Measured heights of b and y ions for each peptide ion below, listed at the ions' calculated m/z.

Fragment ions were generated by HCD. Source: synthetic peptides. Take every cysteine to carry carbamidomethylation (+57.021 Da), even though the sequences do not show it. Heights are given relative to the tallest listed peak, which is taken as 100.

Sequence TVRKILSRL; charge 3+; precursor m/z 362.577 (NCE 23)
<peaks>
(132.102,20) y1
(201.123,10) b2
(244.663,6) y4++
(299.705,46) b5++
(301.205,7) y5++
(356.247,13) b6++
(357.224,12) b3
(375.235,67) y3
(443.303,48) y7++
(485.319,49) b4
(488.319,100) y4
(492.837,43) y8++
(598.404,12) b5
(601.403,11) y5
</peaks>

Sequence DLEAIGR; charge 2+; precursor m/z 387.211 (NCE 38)
<peaks>
(175.119,3) y1
(229.118,6) b2
(416.262,9) y4
(545.304,100) y5
(658.388,3) y6
</peaks>

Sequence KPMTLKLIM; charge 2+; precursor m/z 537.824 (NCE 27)
<peaks>
(150.058,18) y1
(226.155,11) b2
(263.142,33) y2
(357.195,6) b3
(406.757,22) b7++
(463.299,100) b8++
(473.777,35) y8++
(571.327,13) b5
(699.422,28) b6
(718.453,8) y6
(812.506,40) b7
(849.494,15) y7
(925.590,10) b8
(946.546,39) y8
</peaks>

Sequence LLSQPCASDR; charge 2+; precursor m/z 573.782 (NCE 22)
<peaks>
(175.119,2) y1
(227.175,51) b2
(290.146,1) y2
(304.626,1) y5++
(314.207,8) b3
(353.153,17) y6++
(377.178,4) y3
(417.182,6) y7++
(442.266,20) b4
(448.215,3) y4
(460.698,27) y8++
(517.240,9) y9++
(539.319,1) b5
(608.246,3) y5
(699.349,1) b6
(705.298,100) y6
(770.387,1) b7
(833.357,6) y7
(857.419,1) b8
(920.389,46) y8
(972.445,1) b9
(1033.473,2) y9
</peaks>